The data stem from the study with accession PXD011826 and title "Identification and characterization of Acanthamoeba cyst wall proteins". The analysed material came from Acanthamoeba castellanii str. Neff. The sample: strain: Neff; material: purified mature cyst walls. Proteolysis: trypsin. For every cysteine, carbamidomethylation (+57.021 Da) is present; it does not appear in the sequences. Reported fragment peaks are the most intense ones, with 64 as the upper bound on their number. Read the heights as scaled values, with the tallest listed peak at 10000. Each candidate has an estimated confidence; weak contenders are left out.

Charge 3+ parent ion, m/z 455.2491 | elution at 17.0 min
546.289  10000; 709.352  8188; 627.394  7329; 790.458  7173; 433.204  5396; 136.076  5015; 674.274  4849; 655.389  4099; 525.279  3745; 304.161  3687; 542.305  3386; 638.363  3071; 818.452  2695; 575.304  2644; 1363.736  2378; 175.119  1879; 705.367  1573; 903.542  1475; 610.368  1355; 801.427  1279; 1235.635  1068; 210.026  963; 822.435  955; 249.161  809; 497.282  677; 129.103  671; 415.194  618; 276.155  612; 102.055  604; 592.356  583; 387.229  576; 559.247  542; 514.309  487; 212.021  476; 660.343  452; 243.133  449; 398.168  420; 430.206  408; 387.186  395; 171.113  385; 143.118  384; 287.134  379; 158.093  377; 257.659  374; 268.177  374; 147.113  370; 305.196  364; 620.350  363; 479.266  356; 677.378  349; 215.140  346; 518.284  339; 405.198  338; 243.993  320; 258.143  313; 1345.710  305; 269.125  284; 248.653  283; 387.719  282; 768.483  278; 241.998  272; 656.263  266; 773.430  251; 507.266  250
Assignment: KRQELYLEER
Estimated confidence: 99%
Mods: none | Formula: C59H98N18O19 | Calculated monoisotopic mass: 1362.7256 Da | Share of listed intensity explained: 74% | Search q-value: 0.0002 | Neutral mass: 1362.725 Da
Peak annotations:
546.289: y4
709.352: y5
627.394: a5
790.458: a6
433.204: y3
136.076: imm. Y
655.389: b5
525.279: b4-NH3
304.161: y2
542.305: b4
638.363: b5-NH3
818.452: b6
1363.736: prec
175.119: y1
801.427: b6-NH3
1235.635: y9
822.435: y6
415.194: y3-H2O
102.055: imm. E
514.309: a4
243.133: int EL
287.134: y2-NH3
158.093: y1-NH3
268.177: b2-NH3
215.140: int EL-CO